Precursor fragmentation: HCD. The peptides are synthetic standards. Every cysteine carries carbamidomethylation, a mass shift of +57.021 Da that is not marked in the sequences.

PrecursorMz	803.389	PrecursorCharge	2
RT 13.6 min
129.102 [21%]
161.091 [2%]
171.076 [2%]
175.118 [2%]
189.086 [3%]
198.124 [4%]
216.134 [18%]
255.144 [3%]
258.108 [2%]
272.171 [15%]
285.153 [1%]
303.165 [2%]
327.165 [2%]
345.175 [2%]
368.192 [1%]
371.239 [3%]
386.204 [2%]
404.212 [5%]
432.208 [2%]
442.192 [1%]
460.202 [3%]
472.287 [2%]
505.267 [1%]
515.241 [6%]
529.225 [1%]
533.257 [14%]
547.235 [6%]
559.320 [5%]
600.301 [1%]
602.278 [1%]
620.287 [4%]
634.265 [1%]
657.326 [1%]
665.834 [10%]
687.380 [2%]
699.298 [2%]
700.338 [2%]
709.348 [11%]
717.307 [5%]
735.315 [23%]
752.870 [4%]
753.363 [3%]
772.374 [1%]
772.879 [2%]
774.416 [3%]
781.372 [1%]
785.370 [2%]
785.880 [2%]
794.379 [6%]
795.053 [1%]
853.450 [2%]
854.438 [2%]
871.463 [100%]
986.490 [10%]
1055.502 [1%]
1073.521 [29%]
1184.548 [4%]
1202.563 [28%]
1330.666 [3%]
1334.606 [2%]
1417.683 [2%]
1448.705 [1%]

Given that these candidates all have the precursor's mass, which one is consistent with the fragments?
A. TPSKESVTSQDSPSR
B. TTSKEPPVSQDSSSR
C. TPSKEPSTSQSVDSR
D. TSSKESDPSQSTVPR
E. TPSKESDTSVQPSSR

D; TSSKESDPSQSTVPR.

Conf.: almost certain
Assignments: 161.091 [a2]; 171.076 [b2-H2O]; 175.118 [y1]; 189.086 [b2]; 198.124 [int SK-H2O]; 216.134 [int SK]; 255.144 [y2-NH3]; 258.108 [b3-H2O]; 272.171 [y2]; 285.153 [int SSK-H2O]; 303.165 [int SSK]; 327.165 [int SKE-H2O]; 345.175 [int SKE]; 371.239 [y3]; 386.204 [b4-H2O]; 404.212 [b4]; 432.208 [int SSKE]; 460.202 [b9^2]; 472.287 [y4]; 515.241 [b5-H2O]; 533.257 [b5]; 559.320 [y5]; 600.301 [int PSQSTV]; 602.278 [b6-H2O]; 620.287 [b6]; 657.326 [y12-NH3^2]; 665.834 [y12^2]; 687.380 [y6]; 700.338 [y13-H2O^2]; 709.348 [y13^2]; 717.307 [b7-H2O]; 735.315 [b7]; 752.870 [y14^2]; 774.416 [y7]; 794.379 [p-H2O^2]; 853.450 [y8-H2O]; 854.438 [y8-NH3]; 871.463 [y8]; 986.490 [y9]; 1055.502 [y10-H2O]; 1073.521 [y10]; 1184.548 [y11-H2O]; 1202.563 [y11]; 1330.666 [y12]; 1334.606 [b13]; 1417.683 [y13]